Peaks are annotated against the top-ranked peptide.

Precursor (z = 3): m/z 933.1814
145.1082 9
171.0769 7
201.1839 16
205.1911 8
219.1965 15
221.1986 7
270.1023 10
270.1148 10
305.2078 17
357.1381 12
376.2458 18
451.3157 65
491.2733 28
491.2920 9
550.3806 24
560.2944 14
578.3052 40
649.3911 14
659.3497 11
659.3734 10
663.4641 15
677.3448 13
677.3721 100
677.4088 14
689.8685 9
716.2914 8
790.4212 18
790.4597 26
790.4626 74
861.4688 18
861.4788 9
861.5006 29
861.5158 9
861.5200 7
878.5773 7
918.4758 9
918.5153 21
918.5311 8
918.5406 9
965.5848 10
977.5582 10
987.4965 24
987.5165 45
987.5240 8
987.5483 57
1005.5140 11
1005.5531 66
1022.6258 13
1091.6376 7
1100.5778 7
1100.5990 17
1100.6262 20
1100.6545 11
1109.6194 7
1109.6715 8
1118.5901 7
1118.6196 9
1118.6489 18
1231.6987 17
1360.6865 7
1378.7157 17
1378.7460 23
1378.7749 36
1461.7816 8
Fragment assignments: 357.1381 is internal SPGD | 376.2458 is b1 | 451.3157 is y1 | 491.2733 is b2 | 550.3806 is y2 | 560.2944 is b3-H2O | 578.3052 is b3 | 659.3734 is b4-H2O | 663.4641 is y3 | 677.3721 is b4 | 689.8685 is y11^2 | 790.4626 is b5 | 861.5006 is b6 | 861.5200 is y5-NH3 | 878.5773 is y5 | 918.5153 is b7 | 965.5848 is y6 | 987.5483 is b8-H2O | 1005.5531 is b8 | 1022.6258 is y7 | 1091.6376 is y8-H2O | 1100.6262 is b9-H2O | 1109.6194 is y8 | 1118.6489 is b9 | 1231.6987 is b10 | 1378.7460 is y11
Suggested sequence: (+304.21)-ADSVLAGSLITSPGDSGSNTLVK(+304.21)
Reliability: 99%
Modified residues: an iTRAQ 8-plex tag on the N-terminus and an iTRAQ 8-plex tag on K23
Formula: C106[13C]14H205N31[15N]2O42
Mass error: -3.8 ppm
Matched intensity: 59%
Bonds covered: 18 of 22
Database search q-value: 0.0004
Organism: Felis catus

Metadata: Species of origin: Felis catus. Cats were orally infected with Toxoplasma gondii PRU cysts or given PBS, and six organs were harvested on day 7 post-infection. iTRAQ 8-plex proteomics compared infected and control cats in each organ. Experimental condition: time: 7 days post-infection. Protease for the digest: trypsin. The instrument in this experiment was TripleTOF 5600.